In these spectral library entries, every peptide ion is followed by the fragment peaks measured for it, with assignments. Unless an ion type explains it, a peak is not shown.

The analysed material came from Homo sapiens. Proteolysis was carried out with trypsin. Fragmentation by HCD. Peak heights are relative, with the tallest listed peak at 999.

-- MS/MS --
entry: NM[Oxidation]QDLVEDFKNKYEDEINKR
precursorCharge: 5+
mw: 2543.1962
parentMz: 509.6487
n	Peak m/z	height	assignment
1	175.120	594	y(1)+
2	198.088	94	b(2)-CH4SO+
3	201.125	444	DL-CO internal
4	229.119	267	DL internal
5	243.146	214	KN internal
6	244.093	224	QD internal
7	245.078	149	ED internal
8	262.087	525	b(2)+
9	303.215	278	y(2)+
10	321.191	179	y(5)-H2O++
11	330.192	153	y(5)++
12	400.229	175	y(3)-NH3+
13	417.259	659	y(3)+
14	452.224	159	y(7)++
15	488.146	192	b(4)-NH3+
16	505.173	999	b(4)+
17	528.613	293	y(12)+++
18	530.344	498	y(4)+
19	533.762	194	y(8)++
20	566.954	173	y(13)+++
21	567.291	237	y(13)+++ iso1
22	597.806	184	y(9)++
23	609.968	203	y(14)+++
24	618.260	360	b(5)+
25	642.992	181	y(15)+++
26	654.837	408	y(10)++
27	659.388	646	y(5)+
28	718.885	262	y(11)++
29	774.415	745	y(6)+
30	792.418	176	y(12)++
31	885.450	188	y(7)-H2O+
32	903.457	663	y(7)+
33	1066.515	527	y(8)+
34	1194.611	94	y(9)+
Probability correct: 0.99